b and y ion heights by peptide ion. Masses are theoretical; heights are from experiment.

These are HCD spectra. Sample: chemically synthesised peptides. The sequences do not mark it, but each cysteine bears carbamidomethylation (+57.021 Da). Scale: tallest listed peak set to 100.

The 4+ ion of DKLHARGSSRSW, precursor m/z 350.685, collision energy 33
[205.10, 9][y1] [244.13, 9][b2]
[247.64, 4][b4++] [289.16, 3][b8+++]
[292.13, 6][y2] [348.51, 45][y9+++]
[357.21, 4][b3] [370.20, 25][b10+++]
[386.20, 18][y10+++] [399.21, 6][b11+++]
[418.21, 9][y7++] [428.90, 7][y11+++]
[433.24, 10][b8++] [448.23, 3][y3]
[453.73, 100][y8++] [476.75, 5][b9++]
[522.26, 78][y9++] [535.26, 5][y4]
[554.80, 2][b10++] [578.80, 22][y10++]
[598.32, 2][b11++] [622.29, 3][y5]
[679.32, 9][y6]

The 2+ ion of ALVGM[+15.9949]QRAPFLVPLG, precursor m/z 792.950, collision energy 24
[185.13, 1][b2] [189.12, 2][y2]
[286.18, 100][y3] [385.24, 6][y4]
[544.29, 10][b10++] [600.83, 22][b11++]
[650.37, 14][b12++] [698.89, 4][b13++]
[755.43, 2][b14++] [843.45, 3][b8]
[1087.57, 2][b10] [1200.66, 6][b11]
[1299.72, 53][b12]

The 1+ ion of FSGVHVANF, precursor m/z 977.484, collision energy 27
[528.26, 75][b5] [587.29, 39][y5]
[627.32, 100][b6] [698.36, 49][b7]
[743.38, 4][y7] [812.40, 32][b8]
[830.42, 8][y8]

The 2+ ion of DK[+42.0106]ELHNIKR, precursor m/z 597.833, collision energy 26
[175.12, 52][y1] [286.14, 42][b2]
[303.21, 10][y2] [390.75, 7][y6++]
[415.18, 52][b3] [416.30, 6][y3]
[455.27, 28][y7++] [528.27, 7][b4]
[530.34, 49][y4] [540.32, 100][y8++]
[665.33, 21][b5] [667.40, 72][y5]
[780.48, 46][y6] [892.45, 34][b7]
[909.53, 56][y7] [1020.55, 28][b8]

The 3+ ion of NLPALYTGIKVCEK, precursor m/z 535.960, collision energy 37
[147.11, 39][y1] [228.13, 43][b2]
[276.16, 16][y2] [325.19, 7][b3]
[436.19, 66][y3] [467.75, 34][y8++]
[535.25, 82][y4] [549.29, 57][y9++]
[605.83, 39][y10++] [641.35, 50][y11++]
[663.35, 70][y5] [689.87, 34][y12++]
[746.42, 2][y13++] [776.43, 18][y6]
[833.45, 73][y7] [934.50, 100][y8]
[1097.57, 66][y9] [1210.65, 25][y10]
[1281.69, 16][y11]

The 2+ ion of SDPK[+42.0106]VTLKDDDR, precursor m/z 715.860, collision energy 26
[175.12, 3][y1] [290.15, 11][y2]
[405.17, 2][y3] [470.22, 5][b4]
[520.20, 2][y4] [566.30, 1][y9++]
[569.29, 3][b5] [614.83, 100][y10++]
[648.29, 4][y5] [670.34, 1][b6]
[672.34, 2][y11++] [761.38, 3][y6]
[862.43, 12][y7] [961.49, 7][y8]
[1026.55, 1][b9] [1131.60, 2][y9]
[1141.57, 6][b10] [1228.65, 2][y10]
[1256.60, 1][b11]

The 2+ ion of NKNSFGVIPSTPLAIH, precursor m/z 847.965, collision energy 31
[156.08, 95][y1] [243.15, 28][b2]
[269.16, 32][y2] [340.20, 15][y3]
[357.19, 18][b3] [444.22, 9][b4]
[453.28, 2][y4] [550.33, 46][y5]
[591.29, 8][b5] [648.31, 4][b6]
[651.38, 7][y6] [678.37, 1][b13++]
[713.89, 2][b14++] [738.41, 6][y7]
[747.38, 24][b7] [790.94, 2][y15++]
[835.47, 100][y8] [860.46, 42][b8]
[948.55, 26][y9] [1044.55, 2][b10]
[1047.62, 4][y10] [1104.64, 20][y11]
[1145.59, 6][b11] [1251.71, 9][y12]
[1338.74, 8][y13] [1426.77, 4][b14]
[1452.78, 8][y14] [1539.85, 5][b15]

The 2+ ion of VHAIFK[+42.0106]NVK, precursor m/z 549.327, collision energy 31
[147.11, 7][y1] [237.13, 80][b2]
[246.18, 3][y2] [308.17, 30][b3]
[360.22, 10][y3] [369.72, 2][b6++]
[421.26, 5][b4] [426.74, 1][b7++]
[431.26, 2][y7++] [499.79, 86][y8++]
[530.33, 9][y4] [568.32, 2][b5]
[677.40, 24][y5] [738.43, 3][b6]
[790.48, 32][y6] [852.47, 7][b7]
[861.52, 100][y7] [951.54, 2][b8]
[998.58, 2][y8]

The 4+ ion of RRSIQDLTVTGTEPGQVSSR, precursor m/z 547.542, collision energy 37
[175.12, 22][y1] [262.15, 7][y2]
[349.18, 22][y3] [365.70, 46][y7++]
[378.71, 44][b6++] [435.25, 9][b7++]
[448.25, 29][y4] [485.78, 37][b8++]
[535.31, 23][b9++] [576.31, 13][y5]
[585.83, 12][b10++] [614.34, 31][b11++]
[633.33, 50][y6] [664.87, 14][b12++]
[729.39, 46][b13++] [730.38, 100][y7]
[806.43, 6][b15++] [859.43, 6][y8]
[870.46, 4][b16++]

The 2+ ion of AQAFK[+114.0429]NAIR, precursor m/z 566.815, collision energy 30
[175.12, 15][y1] [200.10, 52][b2]
[271.14, 23][b3] [288.20, 6][y2]
[358.21, 3][y5++] [359.24, 7][y3]
[418.21, 1][b4] [431.75, 11][y6++]
[467.27, 14][y7++] [473.28, 23][y4]
[531.30, 4][y8++] [660.35, 2][b5]
[715.42, 30][y5] [862.49, 42][y6]
[933.53, 100][y7] [958.51, 2][b8]

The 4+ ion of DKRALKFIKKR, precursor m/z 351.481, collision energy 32
[175.12, 100][y1] [200.62, 5][b3++]
[216.16, 7][y3++] [272.70, 10][y4++]
[303.21, 98][y2] [346.23, 19][y5++]
[356.73, 21][b6++] [367.57, 7][b9+++]
[387.26, 29][y9+++] [400.23, 5][b3]
[410.28, 17][y6++] [429.96, 21][y10+++]
[430.26, 14][b7++] [431.31, 90][y3]
[466.82, 5][y7++] [471.27, 10][b4]
[486.80, 5][b8++] [502.34, 7][y8++]
[544.39, 24][y4] [584.35, 7][b5]
[691.46, 19][y5] [712.45, 10][b6]
[859.51, 5][b7]

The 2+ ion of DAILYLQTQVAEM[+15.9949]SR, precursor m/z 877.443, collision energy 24
[175.12, 7][y1] [187.07, 8][b2]
[262.15, 16][y2] [300.16, 100][b3]
[409.19, 18][y3] [413.24, 73][b4]
[533.25, 3][y9++] [538.23, 37][y4]
[576.30, 75][b5] [589.80, 8][y10++]
[609.27, 62][y5] [671.33, 13][y11++]
[689.39, 41][b6] [708.33, 40][y6]
[727.87, 23][y12++] [784.41, 6][y13++]
[817.45, 11][b7] [836.39, 40][y7]
[918.49, 17][b8] [937.44, 82][y8]
[1046.55, 10][b9] [1065.50, 99][y9]
[1145.62, 20][b10] [1178.58, 90][y10]
[1216.66, 7][b11] [1341.65, 78][y11]
[1454.73, 19][y12] [1492.74, 2][b13]

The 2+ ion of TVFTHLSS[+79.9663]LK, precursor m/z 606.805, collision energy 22
[147.11, 15][y1] [201.12, 49][b2]
[260.20, 14][y2] [348.19, 14][b3]
[382.69, 5][y6++] [427.20, 9][y3]
[433.21, 3][y7++] [449.24, 11][b4]
[506.75, 100][y8++] [514.23, 11][y4]
[556.28, 9][y9++] [586.30, 11][b5]
[627.31, 11][y5] [699.38, 13][b6]
[764.37, 17][y6] [786.41, 8][b7]
[865.42, 30][y7] [1012.49, 69][y8]